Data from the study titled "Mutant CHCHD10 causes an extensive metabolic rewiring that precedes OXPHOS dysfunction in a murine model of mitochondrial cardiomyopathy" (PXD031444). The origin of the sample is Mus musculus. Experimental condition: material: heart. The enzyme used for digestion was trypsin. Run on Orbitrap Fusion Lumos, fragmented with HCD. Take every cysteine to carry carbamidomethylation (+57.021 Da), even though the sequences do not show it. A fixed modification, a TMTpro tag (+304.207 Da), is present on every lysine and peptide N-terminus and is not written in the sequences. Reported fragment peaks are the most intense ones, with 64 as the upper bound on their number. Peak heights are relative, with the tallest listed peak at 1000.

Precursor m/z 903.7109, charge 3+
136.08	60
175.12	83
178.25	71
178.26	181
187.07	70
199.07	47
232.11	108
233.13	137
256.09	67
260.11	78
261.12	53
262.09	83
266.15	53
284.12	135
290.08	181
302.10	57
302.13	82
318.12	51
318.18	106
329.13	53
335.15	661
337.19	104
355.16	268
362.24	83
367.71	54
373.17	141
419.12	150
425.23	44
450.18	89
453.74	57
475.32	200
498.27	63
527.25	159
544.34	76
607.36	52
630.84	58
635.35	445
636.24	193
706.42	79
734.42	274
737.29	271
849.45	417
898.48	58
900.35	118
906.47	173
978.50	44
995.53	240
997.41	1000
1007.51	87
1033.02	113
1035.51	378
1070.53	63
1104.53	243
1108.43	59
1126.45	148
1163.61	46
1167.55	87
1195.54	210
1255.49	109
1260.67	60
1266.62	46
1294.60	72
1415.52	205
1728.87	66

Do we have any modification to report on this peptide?
Nope.

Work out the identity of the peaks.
[(175.12, "y_1"), (335.15, "y_2"), (450.18, "y_3"), (636.24, "y_5"), (737.29, "y_6"), (900.35, "y_7"), (997.41, "y_8"), (1126.45, "y_9"), (1255.49, "y_10"), (1415.52, "y_11"), (362.24, "b_1"), (475.32, "b_2"), (635.35, "b_3"), (734.42, "b_4"), (849.45, "b_5"), (906.47, "b_6"), (1035.51, "b_7"), (1195.54, "b_8"), (1294.60, "b_9"), (318.12, "y_2-NH3"), (607.36, "a_3"), (706.42, "a_4"), (1007.51, "a_7"), (1167.55, "a_8"), (1266.62, "a_9"), (187.07, "int GE"), (232.11, "int CV-CO"), (233.13, "int PY-CO"), (260.11, "int CV"), (261.12, "int PY"), (262.09, "int EC-CO"), (290.08, "int EC"), (302.10, "int DGE"), (419.12, "int CEE"), (136.08, "immonium Y")]

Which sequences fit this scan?
GLCVDGECVCEEPYTGEDCR (99%)

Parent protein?
Tenascin-R (Tnr, Q8BYI9), residues 243 to 262.

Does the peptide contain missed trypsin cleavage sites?
No site was missed.

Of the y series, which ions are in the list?
y1, y2, y3, y5, y6, y7, y8, y9, y10 and y11.

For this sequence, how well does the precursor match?
The mass error is -1.4 ppm, as the calculated m/z is 903.7122.